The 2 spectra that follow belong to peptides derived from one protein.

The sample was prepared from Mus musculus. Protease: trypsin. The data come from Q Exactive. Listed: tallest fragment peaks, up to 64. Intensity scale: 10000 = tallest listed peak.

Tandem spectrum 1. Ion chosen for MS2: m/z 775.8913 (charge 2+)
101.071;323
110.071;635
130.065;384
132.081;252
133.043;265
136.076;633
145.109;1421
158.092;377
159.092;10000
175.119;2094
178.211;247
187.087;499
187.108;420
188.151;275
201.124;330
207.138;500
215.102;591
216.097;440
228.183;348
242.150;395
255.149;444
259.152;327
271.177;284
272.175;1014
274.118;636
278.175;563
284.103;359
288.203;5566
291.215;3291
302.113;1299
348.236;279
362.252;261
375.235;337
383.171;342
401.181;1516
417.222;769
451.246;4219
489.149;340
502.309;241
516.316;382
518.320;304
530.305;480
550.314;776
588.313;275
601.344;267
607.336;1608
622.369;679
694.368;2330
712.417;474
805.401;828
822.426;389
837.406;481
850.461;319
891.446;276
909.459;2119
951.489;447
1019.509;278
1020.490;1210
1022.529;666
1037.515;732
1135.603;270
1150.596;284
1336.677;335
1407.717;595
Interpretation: VDWLQSQSGVC[+57.0215]K[+144.1021] (confident)
Fragment matches: {"immonium Q": 101.071, "immonium C(cam)": 133.043, "whole tag": 145.109, "immonium W": 159.092, "a2": 187.108, "b2": 215.102, "internal QS": 216.097, "internal LQ": 242.150, "internal DW-CO": 274.118, "y1": 291.215, "internal DW": 302.113, "b3-H2O": 383.171, "b3": 401.181, "y2": 451.246, "y3": 550.314, "y4": 607.336, "y5": 694.368, "y6-NH3": 805.401, "y6": 822.426, "y7-H2O": 891.446, "y7": 909.459, "y8-H2O": 1019.509, "y8-NH3": 1020.490, "y8": 1037.515, "y9": 1150.596, "y10": 1336.677}

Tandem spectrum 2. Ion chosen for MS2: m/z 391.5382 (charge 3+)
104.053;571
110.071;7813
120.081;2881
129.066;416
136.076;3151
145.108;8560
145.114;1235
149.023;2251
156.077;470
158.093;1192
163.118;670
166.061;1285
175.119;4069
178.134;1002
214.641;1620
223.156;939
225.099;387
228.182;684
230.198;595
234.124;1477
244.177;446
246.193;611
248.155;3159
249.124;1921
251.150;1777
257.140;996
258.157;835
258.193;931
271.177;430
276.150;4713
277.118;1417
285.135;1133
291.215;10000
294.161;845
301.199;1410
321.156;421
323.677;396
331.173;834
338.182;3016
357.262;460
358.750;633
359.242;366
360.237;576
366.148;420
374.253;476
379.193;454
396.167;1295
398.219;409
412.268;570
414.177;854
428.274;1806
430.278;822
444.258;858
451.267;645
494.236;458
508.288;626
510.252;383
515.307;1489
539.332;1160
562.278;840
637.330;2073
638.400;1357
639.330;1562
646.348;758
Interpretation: LHFEMSHK[+144.1021] (confident)
Fragment matches: {"immonium M": 104.053, "immonium H": 110.071, "immonium F": 120.081, "whole tag": 145.108, "y2^2+": 214.641, "a2": 223.156, "b2": 251.150, "y3^2+": 258.157, "y1": 291.215, "y4^2+": 323.677, "y5-H2O^2+": 379.193, "internal HFE-H2O": 396.167, "b3": 398.219, "internal HFE": 414.177, "y2": 428.274, "y3": 515.307, "y4": 646.348}

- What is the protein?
  A-kinase anchor protein 3 (Akap3, O88987).

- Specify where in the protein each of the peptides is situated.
  VDWLQSQSGVCK (5-16), LHFEMSHK (98-105).

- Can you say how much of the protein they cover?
  They account for 20 of the protein's 864 residues (2%).